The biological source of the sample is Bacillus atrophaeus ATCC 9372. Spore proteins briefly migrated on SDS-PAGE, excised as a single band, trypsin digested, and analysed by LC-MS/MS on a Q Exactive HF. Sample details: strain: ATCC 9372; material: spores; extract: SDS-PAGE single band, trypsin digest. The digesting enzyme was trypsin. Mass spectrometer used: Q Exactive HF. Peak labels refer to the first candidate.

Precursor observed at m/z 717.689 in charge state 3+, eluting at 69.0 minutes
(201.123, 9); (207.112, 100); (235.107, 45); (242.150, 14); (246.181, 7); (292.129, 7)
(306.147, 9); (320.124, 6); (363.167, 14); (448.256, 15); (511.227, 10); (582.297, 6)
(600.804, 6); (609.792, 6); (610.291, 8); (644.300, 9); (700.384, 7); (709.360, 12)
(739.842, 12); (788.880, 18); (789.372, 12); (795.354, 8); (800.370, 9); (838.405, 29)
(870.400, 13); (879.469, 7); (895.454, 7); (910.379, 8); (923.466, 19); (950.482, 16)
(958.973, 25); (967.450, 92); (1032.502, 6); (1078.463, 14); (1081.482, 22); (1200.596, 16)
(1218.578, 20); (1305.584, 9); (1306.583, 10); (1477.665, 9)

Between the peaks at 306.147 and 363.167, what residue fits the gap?
The residue mass of glycine (G) is 57.021, which matches the gap of 57.020.

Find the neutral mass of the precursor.
2150.045 Da; that is (m/z − 1.00728) times 3.

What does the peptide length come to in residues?
Number of residues: 20.

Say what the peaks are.
mz,ion
207.112,a2
967.450,y8
235.107,b2
838.405,y15 2+
958.973,y18 2+
1081.482,y9
1218.578,y10
923.466,y17 2+
788.880,y14 2+
950.482,y18-NH3 2+
363.167,b4
242.150,int. AGI
870.400,y7
1306.583,y11 iso1
644.300,y5
201.123,int. VT
1477.665,y13
1305.584,y11
306.147,b3
610.291,y10 2+ iso1
292.129,int. YAG
609.792,y10 2+

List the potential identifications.
AYAGIVVTASHNPPEYNGYK (very strong)
Likely interfering peptide: SDRPWTGYDYDTM(ox)ADDVK (3+, m/z 717.64): y2 246.181, y7 795.354, b7 800.370, y8 910.379, b9 1078.463